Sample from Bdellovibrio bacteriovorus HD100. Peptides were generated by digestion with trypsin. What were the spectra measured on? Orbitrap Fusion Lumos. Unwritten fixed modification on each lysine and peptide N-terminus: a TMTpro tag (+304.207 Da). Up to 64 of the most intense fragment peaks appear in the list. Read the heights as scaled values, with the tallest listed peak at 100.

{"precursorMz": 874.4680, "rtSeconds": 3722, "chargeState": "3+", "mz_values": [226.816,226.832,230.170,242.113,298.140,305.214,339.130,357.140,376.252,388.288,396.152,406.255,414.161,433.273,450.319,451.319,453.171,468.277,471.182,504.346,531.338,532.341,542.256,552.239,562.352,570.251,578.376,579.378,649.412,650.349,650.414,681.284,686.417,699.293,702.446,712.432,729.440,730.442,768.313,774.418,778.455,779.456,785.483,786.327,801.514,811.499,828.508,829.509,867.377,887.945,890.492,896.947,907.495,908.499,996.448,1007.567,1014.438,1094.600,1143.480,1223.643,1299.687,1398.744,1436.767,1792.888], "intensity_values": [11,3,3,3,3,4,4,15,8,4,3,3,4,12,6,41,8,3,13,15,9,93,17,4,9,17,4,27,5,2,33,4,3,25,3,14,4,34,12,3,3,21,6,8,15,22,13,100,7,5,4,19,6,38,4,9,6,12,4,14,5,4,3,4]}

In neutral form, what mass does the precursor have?
Taking the proton mass 1.00728 off the m/z and then multiplying by 3 gives 2620.382 Da.

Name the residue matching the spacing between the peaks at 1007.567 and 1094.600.
The step is 87.033; serine (S) has residue mass 87.032 and matches it.

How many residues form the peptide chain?
It contains 21 residues.

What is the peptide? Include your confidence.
{"AGVPTVPGSDGGVESVEEAQK": "secure"}

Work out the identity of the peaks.
| m/z | ion |
|---|---|
| 451.319 | y1 |
| 579.378 | y2 |
| 650.414 | y3 |
| 779.456 | y4 |
| 908.499 | y5 |
| 1007.567 | y6 |
| 1094.600 | y7 |
| 1223.643 | y8 |
| 1792.888 | y15 |
| 896.947 | y15++ |
| 376.252 | b1 |
| 433.273 | b2 |
| 532.341 | b3 |
| 730.442 | b5 |
| 829.509 | b6 |
| 1299.687 | b12 |
| 1398.744 | b13 |
| 562.352 | y2-NH3 |
| 890.492 | y5-H2O |
| 887.945 | y15-H2O++ |
| 712.432 | b5-H2O |
| 811.499 | b6-H2O |
| 504.346 | a3 |
| 702.446 | a5 |
| 801.514 | a6 |
| 242.113 | int PGS |
| 357.140 | int PGSD |
| 414.161 | int PGSDG |
| 471.182 | int PGSDGG |
| 305.214 | cleaved tag |

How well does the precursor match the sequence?
Theory gives m/z 874.4686; the error is then -0.7 ppm.